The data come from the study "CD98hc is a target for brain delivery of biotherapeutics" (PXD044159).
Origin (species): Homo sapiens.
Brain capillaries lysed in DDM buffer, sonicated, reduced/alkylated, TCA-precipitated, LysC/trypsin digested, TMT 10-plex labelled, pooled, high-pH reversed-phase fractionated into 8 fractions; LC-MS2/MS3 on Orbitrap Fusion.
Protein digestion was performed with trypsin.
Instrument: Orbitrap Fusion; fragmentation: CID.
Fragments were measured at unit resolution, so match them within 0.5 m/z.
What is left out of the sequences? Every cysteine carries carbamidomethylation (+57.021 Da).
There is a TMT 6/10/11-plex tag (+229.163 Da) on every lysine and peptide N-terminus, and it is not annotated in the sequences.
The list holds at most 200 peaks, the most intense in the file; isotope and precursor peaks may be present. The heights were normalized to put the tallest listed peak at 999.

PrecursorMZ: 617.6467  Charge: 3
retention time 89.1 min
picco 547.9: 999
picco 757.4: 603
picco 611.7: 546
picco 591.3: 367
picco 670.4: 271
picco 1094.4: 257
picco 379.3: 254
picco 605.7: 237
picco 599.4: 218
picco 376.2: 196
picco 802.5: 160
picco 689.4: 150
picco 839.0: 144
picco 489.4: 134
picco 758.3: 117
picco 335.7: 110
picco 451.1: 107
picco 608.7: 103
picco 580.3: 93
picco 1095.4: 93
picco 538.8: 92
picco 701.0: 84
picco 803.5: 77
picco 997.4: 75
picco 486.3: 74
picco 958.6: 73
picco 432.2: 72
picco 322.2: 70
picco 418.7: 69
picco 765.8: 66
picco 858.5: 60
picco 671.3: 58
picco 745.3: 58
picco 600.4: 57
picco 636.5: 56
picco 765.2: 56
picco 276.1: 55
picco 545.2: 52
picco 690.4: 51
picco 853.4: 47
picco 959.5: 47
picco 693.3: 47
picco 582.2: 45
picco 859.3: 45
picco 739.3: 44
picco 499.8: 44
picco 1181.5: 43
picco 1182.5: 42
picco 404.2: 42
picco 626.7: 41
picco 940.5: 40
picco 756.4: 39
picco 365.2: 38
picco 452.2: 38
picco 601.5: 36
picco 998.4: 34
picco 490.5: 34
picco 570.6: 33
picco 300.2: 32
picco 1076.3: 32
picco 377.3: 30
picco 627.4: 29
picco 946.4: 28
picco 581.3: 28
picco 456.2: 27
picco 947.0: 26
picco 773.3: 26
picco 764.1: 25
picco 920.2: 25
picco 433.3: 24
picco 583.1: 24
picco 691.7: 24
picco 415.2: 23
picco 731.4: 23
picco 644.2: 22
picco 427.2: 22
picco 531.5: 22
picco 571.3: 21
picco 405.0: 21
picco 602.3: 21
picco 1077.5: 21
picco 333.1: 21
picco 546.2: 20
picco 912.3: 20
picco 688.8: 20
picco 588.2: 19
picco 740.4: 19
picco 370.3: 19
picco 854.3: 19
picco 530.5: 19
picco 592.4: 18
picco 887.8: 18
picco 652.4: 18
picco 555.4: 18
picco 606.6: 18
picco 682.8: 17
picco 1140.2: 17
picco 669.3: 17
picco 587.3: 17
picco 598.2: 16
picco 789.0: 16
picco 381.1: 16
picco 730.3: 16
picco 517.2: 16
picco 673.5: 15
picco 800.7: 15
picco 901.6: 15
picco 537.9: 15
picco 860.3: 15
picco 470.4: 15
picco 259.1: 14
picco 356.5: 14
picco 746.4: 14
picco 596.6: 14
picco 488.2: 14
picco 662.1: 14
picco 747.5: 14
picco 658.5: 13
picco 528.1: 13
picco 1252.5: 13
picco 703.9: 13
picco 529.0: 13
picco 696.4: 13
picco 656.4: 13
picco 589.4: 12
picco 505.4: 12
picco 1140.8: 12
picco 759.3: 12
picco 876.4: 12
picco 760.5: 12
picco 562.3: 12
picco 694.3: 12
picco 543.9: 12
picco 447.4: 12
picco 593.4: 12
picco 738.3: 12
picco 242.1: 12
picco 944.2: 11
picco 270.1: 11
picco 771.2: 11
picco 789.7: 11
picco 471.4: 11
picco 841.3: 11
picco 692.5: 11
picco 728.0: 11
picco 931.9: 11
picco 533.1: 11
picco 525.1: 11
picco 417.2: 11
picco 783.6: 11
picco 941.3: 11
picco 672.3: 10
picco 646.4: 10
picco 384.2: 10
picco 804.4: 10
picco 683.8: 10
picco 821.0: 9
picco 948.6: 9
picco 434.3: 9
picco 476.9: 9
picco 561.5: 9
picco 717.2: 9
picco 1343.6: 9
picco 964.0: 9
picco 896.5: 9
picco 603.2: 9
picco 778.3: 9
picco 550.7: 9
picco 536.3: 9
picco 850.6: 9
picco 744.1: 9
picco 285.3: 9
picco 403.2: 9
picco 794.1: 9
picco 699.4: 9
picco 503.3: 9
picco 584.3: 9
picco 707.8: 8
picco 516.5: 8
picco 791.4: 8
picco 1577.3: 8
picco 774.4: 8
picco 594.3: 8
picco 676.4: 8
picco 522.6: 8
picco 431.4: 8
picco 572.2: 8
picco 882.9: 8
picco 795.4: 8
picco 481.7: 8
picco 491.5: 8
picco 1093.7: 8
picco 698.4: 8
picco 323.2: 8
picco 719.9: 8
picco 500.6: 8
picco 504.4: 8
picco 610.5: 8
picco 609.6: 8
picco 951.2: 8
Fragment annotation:
y2	322.2
b5++	335.7
b6++	379.3
b2	415.2
y3	451.1
y3 iso1	452.2
b3	486.3
y9-H2O++	538.8
y9++	547.9
y4	580.3
y10++	591.3
b4	599.4
b4 iso1	600.4
parent-H2O+++	611.7
y11++	626.7
b5	670.4
b5 iso1	671.3
y5	693.3
y5 iso1	694.3
b12++	701.0
b6	757.4
b6 iso1	758.3
b14++	839.0
y6	853.4
y6 iso1	854.3
y7	940.5
y7 iso1	941.3
y8	997.4
y9	1094.4
y9 iso1	1095.4
y10	1181.5
Hits:
* GQALASPGSCLEEFR (0.99)
PTMs: only the fixed ones
Calculated monoisotopic mass: 1849.9195 Da
Error: -0.7 ppm
Matched intensity: 54%
Cleavages seen: 13 of 14
Precursor neutral mass: 1849.918 Da
Order taken from the database: G1-Q2